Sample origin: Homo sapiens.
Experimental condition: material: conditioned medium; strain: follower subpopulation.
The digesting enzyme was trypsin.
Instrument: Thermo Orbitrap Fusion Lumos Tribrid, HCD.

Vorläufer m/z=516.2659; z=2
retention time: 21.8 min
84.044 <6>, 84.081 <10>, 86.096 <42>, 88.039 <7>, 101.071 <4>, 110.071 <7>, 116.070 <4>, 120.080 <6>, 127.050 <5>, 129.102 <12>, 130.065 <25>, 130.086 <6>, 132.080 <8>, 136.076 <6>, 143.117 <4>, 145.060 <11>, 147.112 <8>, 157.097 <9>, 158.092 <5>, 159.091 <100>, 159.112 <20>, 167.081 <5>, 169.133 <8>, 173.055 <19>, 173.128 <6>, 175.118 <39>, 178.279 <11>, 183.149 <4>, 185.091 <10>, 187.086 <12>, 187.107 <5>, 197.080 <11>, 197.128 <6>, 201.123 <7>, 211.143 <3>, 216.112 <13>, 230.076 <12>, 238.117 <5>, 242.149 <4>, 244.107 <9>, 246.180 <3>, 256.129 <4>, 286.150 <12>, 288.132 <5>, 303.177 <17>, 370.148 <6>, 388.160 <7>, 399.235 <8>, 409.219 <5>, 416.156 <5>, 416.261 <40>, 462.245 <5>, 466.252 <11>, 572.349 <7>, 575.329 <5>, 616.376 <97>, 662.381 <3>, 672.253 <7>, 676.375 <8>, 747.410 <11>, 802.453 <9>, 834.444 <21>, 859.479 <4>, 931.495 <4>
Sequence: DGGWTVIQR
Confidence: confident
Could also be: none
Monoisotopic mass: 1030.5196 Da
Precursor error: -2.3 ppm
Share of listed intensity explained: 61%
Bond coverage: 6 of 8
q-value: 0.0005
Species: Homo sapiens
Peptide ends: one end was not made by the enzyme
Assignments: {"84.044": "imm Q-NH3", "86.096": "imm L/I", "88.039": "a1", "101.071": "imm Q", "145.060": "a2", "158.092": "y1-NH3", "159.091": "imm W", "173.055": "b2", "173.128": "internal-TV-CO", "175.118": "y1", "201.123": "internal-TV", "216.112": "internal-GW-CO", "230.076": "b3", "242.149": "internal-IQ", "244.107": "internal-GW", "286.150": "y2-NH3", "288.132": "internal-WT", "303.177": "y2", "388.160": "a4", "399.235": "y3-NH3", "416.156": "b4", "416.261": "y3", "616.376": "y5", "802.453": "y6", "859.479": "y7"}